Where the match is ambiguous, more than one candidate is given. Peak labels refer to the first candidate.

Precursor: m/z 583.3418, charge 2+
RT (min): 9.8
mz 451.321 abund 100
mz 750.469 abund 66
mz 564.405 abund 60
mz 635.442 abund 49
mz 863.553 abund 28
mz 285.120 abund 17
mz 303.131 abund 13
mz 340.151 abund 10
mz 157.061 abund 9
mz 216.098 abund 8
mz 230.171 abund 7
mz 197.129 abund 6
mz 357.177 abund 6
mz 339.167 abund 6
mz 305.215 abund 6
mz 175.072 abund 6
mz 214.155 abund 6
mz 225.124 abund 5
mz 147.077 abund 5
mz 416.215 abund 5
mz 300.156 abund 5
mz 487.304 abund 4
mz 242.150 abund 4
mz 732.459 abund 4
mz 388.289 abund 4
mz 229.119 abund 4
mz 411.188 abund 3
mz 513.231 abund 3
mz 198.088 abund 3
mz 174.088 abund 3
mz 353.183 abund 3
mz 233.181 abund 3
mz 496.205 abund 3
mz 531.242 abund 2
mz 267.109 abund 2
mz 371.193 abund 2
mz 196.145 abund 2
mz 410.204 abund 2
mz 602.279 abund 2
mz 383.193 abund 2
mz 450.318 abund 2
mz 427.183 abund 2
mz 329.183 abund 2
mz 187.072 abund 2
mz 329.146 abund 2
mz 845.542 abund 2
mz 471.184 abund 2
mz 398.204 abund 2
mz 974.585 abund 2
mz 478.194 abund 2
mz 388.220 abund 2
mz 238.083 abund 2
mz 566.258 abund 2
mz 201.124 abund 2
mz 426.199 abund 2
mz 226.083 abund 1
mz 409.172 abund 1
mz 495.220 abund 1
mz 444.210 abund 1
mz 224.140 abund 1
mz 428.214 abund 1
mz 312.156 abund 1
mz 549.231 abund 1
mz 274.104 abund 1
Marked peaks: 451.321 -> y1 +K(+304.21); 564.405 -> y2 +L; 635.442 -> y3 +A; 750.469 -> y4 +D; 863.553 -> y5 +L; 175.072 -> b2 +SS; 303.131 -> b3 +Q; 416.215 -> b4 +L; 531.242 -> b5 +D; 602.279 -> b6 +A; 732.459 -> y4-H2O; 845.542 -> y5-H2O; 974.585 -> y6-NH3; 487.304 -> y6-H2O++; 157.061 -> b2-H2O; 285.120 -> b3-H2O; 398.204 -> b4-H2O; 513.231 -> b5-H2O; 147.077 -> a2; 388.220 -> a4; 187.072 -> DA internal; 198.088 -> SQ-H2O internal; 201.124 -> LD-CO internal; 214.155 -> QL-CO internal; 216.098 -> SQ internal; 229.119 -> LD internal; 242.150 -> QL internal; 300.156 -> LDA internal; 329.183 -> SQL internal; 357.177 -> QLD internal; 428.214 -> QLDA internal; 444.210 -> SQLD internal; 305.215 -> whole tag
Ranking:
* SSQLDALK(+304.21) (prob. 0.99)
Molecular formula: C44[13C]7H89N11[15N]2O17; Theoretical neutral mass: 1164.6675 Da; Intensity explained: 83%; Bond coverage: 6 of 7; Protein match: Endoplasmic reticulum metallopeptidase 1 (Ermp1, Q3UVK0); Position in protein: 870-877

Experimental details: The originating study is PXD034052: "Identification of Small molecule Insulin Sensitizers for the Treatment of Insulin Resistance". The sample under study is from Mus musculus. Protease: trypsin. Instrument = Orbitrap Eclipse; fragmentation = HCD.